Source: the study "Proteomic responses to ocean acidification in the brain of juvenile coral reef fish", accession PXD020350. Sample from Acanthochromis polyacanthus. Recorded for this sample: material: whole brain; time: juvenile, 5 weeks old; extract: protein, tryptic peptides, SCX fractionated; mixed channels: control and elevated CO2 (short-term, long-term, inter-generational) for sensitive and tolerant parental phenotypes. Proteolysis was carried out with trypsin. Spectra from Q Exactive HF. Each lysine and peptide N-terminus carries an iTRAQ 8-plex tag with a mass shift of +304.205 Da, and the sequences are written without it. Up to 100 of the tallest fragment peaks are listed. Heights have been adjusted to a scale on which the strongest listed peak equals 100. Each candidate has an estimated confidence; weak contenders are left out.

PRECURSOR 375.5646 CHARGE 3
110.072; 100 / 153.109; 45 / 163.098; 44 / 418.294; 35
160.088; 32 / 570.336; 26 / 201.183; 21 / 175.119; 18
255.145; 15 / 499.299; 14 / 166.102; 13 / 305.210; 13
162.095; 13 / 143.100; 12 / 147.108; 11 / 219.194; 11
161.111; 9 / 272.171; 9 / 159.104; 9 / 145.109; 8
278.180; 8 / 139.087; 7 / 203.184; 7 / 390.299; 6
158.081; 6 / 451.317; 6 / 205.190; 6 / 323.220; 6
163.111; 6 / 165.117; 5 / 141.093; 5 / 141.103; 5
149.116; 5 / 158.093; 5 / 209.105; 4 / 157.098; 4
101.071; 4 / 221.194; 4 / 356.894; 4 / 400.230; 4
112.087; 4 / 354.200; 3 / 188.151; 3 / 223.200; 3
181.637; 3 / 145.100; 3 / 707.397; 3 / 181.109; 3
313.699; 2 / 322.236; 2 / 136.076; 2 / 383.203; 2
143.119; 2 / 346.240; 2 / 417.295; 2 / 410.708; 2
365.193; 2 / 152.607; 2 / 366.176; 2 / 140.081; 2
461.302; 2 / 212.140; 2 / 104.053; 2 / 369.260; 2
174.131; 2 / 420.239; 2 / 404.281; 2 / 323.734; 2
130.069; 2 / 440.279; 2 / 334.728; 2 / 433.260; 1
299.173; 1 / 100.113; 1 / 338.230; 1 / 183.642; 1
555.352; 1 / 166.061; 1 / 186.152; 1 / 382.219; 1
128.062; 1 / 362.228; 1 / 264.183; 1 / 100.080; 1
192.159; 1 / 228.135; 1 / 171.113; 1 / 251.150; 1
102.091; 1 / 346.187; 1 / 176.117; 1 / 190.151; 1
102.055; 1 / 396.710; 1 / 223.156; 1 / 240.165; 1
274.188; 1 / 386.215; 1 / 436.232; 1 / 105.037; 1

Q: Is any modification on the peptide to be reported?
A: The answer is no.

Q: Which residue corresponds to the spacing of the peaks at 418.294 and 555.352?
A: They sit 137.058 apart, and that matches histidine (H) (residue mass 137.059).

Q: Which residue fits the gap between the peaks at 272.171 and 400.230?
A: The residue matching the gap of 128.059 is glutamine (Q), residue mass 128.059.

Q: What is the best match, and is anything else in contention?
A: LHAVQPR 99%

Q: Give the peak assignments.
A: [(101.07, "immonium Q"), (110.07, "immonium H"), (112.09, "immonium R-NH3"), (158.09, "y1-NH3"), (175.12, "y1"), (255.15, "y2-NH3"), (272.17, "y2"), (278.18, "b2^2"), (299.17, "int. AVQ"), (305.21, "whole tag"), (313.70, "b3^2"), (354.20, "y6^2"), (382.22, "y3-H2O"), (383.20, "y3-NH3"), (390.30, "a1"), (400.23, "y3"), (418.29, "b1"), (436.23, "int. HAVQ"), (499.30, "y4"), (555.35, "b2"), (570.34, "y5"), (707.40, "y6")]

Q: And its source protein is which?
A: 26S proteasome non-ATPase regulatory subunit 4 (A0A3Q1GUN7), residues 75 to 81 (not unique: other genes encoding it, 1).